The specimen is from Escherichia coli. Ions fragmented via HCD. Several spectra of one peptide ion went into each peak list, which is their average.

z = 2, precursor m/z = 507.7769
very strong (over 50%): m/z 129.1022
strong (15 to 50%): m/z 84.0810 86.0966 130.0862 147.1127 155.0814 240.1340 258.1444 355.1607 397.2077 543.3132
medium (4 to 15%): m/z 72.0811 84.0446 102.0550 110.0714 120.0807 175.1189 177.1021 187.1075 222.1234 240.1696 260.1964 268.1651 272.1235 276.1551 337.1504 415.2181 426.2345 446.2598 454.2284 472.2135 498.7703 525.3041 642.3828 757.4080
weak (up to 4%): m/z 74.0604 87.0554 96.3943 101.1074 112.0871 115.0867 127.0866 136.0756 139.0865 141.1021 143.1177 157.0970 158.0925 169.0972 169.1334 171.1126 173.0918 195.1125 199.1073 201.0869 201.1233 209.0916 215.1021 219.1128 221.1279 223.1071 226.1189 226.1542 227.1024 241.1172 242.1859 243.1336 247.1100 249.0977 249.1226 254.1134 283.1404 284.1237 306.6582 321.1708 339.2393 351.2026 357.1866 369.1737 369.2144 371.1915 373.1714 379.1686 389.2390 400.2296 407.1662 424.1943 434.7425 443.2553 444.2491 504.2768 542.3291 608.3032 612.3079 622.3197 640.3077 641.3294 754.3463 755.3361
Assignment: EKDVPGIEK
Confidence in the match: 99%
Molecular formula: C44H75N11O16
Monoisotopic mass: 1013.5393 Da
Cleavages seen: 8 of 8
From protein: Phosphotransferase RcsD (rcsD, P39838)
Order not shown by the fragments: none
Annotated peaks: 72.0811 -> imm V; 84.0446 -> imm E-18; 84.0810 -> imm K-17; 86.0966 -> imm L/I; 101.1074 -> imm K; 102.0550 -> a1; 129.1022 -> y1-18; 130.0862 -> y1-17; 147.1127 -> y1; 240.1340 -> b2-18; 241.1172 -> b2-17; 258.1444 -> b2; 268.1651 -> internal PGI; 276.1551 -> y2; 355.1607 -> b3-18; 369.1737 -> internal DVPG; 373.1714 -> b3; 389.2390 -> y3; 397.2077 -> internal PGIE; 434.7425 -> y8-17^2+; 443.2553 -> y8^2+; 446.2598 -> y4; 454.2284 -> b4-18; 498.7703 -> prec-18^2+; 525.3041 -> y5-18; 543.3132 -> y5; 608.3032 -> b6-18; 642.3828 -> y6; 757.4080 -> y7